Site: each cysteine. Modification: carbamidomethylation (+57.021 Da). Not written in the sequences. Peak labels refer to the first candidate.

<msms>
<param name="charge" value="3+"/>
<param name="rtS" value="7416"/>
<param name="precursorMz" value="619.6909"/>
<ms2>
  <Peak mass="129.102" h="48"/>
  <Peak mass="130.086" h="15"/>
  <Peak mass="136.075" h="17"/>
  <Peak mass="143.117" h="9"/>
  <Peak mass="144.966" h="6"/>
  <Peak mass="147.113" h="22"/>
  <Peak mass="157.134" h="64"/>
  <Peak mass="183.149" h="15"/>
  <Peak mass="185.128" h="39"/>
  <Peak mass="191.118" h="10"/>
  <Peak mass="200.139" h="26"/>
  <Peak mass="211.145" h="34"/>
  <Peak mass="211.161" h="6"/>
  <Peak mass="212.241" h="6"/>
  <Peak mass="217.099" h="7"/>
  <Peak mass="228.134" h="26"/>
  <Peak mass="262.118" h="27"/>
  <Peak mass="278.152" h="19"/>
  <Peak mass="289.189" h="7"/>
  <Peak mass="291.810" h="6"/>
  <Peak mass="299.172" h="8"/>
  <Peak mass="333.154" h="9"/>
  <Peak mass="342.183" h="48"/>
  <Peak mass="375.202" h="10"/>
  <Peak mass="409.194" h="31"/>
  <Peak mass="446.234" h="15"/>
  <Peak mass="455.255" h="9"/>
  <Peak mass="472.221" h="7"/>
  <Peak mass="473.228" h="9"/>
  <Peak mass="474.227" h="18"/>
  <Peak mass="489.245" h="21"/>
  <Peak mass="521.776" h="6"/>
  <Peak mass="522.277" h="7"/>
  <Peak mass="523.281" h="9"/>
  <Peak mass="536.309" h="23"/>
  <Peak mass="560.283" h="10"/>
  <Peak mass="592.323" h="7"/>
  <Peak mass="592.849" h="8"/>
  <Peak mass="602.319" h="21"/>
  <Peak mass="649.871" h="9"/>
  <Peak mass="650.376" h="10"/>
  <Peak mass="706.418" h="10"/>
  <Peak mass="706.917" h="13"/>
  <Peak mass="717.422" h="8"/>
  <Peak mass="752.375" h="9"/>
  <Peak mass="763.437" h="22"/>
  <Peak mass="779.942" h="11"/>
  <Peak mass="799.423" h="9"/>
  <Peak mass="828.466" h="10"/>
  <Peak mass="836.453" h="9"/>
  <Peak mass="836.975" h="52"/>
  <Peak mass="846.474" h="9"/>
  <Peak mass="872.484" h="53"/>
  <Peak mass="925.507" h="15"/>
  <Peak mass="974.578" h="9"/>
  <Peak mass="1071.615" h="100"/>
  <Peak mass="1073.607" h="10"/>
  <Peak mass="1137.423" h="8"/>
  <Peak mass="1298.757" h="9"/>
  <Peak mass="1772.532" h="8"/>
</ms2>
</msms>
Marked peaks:
m/z 129.102: y1-H2O
m/z 130.086: y1-NH3
m/z 147.113: y1
m/z 157.134: a2
m/z 183.149: int. IP-CO
m/z 185.128: b2
m/z 200.139: y2-H2O
m/z 211.145: int. IP
m/z 228.134: int. NI
m/z 262.118: int. FN
m/z 289.189: y3
m/z 333.154: int. AFN
m/z 375.202: int. FNI
m/z 446.234: b4
m/z 489.245: int. FNIN
m/z 536.309: y10(2+)
m/z 592.849: y11(2+)
m/z 649.871: y12(2+)
m/z 650.376: y12(2+) 13C
m/z 706.418: y13(2+)
m/z 706.917: y13(2+) 13C
m/z 717.422: y7
m/z 763.437: y14(2+)
m/z 828.466: y8-H2O
m/z 836.975: y15(2+)
m/z 846.474: y8
m/z 872.484: y16(2+)
m/z 974.578: y9
m/z 1071.615: y10
m/z 1298.757: y12
Possible sequences: {"IAFNINIPKESVNKAAK": 0.99}
Mass error: -0.6 ppm; Bonds covered: 12 of 16; Order not fixed by the main ion series: S11-K14

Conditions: Sample origin: Staphylococcus aureus. Proteolysis: trypsin.